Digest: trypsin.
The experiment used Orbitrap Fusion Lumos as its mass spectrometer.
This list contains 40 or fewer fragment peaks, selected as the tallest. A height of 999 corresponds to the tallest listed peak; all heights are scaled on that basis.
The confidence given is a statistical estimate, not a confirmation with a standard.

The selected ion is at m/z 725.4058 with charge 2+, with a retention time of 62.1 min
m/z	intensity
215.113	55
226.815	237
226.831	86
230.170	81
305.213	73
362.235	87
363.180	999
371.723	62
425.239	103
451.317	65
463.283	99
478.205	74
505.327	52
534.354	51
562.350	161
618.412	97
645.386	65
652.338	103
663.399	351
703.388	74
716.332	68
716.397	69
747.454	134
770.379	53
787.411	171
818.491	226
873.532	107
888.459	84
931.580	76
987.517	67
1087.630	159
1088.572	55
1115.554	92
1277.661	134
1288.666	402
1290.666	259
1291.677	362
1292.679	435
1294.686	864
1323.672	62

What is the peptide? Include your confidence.
#1 (+304.21)-GTVTPIVDMGR: 99%

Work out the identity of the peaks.
215.113 y2-NH3+, 305.213 whole tag, 362.235 b1+, 363.180 y3+, 425.239 internal PIVD, 463.283 b2+, 478.205 y4+, 534.354 a3+, 562.350 b3+, 645.386 b4-H2O+, 663.399 b4+, 716.397 parent-H2O++, 770.379 y7-NH3+, 787.411 y7+, 873.532 b6+, 888.459 y8+, 987.517 y9+, 1087.630 b8+, 1088.572 y10+
Probable second peptide in the scan: (+304.21)-TVLEALPAASHPM(+15.99)DVM(+15.99)R (3+), giving 505.327 b2+, 618.412 b3+, 747.454 b4+, 818.491 b5+, 931.580 b6+